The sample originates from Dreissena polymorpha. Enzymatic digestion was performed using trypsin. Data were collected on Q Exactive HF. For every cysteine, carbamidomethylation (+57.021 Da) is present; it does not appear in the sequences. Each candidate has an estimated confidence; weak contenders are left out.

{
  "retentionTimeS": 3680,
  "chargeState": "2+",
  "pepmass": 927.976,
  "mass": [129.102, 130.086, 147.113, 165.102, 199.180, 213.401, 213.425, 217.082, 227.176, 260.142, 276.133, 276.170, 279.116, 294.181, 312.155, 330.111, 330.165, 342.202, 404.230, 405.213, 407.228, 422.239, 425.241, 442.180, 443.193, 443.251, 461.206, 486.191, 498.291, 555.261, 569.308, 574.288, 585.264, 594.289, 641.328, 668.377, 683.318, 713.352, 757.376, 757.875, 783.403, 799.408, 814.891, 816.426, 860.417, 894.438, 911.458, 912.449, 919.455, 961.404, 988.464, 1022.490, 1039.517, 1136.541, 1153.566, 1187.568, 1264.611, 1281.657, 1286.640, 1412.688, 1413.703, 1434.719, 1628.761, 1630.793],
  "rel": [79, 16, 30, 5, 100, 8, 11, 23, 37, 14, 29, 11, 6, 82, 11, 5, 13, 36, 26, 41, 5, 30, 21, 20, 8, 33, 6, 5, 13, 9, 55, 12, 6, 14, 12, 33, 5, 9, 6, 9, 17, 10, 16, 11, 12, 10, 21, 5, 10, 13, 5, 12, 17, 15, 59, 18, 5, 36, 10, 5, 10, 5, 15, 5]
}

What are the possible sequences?
LIDTMKNQQDVFQFK - high

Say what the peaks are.
129.102 is y1-H2O; 130.086 is y1-NH3; 147.113 is y1; 199.180 is a2; 217.082 is internal DT; 227.176 is b2; 260.142 is internal MK; 276.133 is internal FQ; 276.170 is y2-H2O; 294.181 is y2; 312.155 is internal IDT-H2O; 330.165 is internal IDT; 342.202 is b3; 404.230 is y3-H2O; 405.213 is y3-NH3; 422.239 is y3; 425.241 is b4-H2O; 443.251 is b4; 461.206 is internal IDTM; 486.191 is internal NQQD; 569.308 is y4; 574.288 is b5; 594.289 is b10^2; 641.328 is y10^2; 668.377 is y5; 757.376 is y12^2; 757.875 is y12^2 13C; 783.403 is y6; 799.408 is b7-NH3; 814.891 is y13^2; 816.426 is b7; 894.438 is y7-NH3; 911.458 is y7; 919.455 is precursor-NH3^2; 1022.490 is y8-NH3; 1039.517 is y8; 1136.541 is y9-NH3; 1153.566 is y9; 1187.568 is b10; 1281.657 is y10; 1286.640 is b11; 1412.688 is y11; 1628.761 is y13

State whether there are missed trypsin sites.
The count is 1, after K6.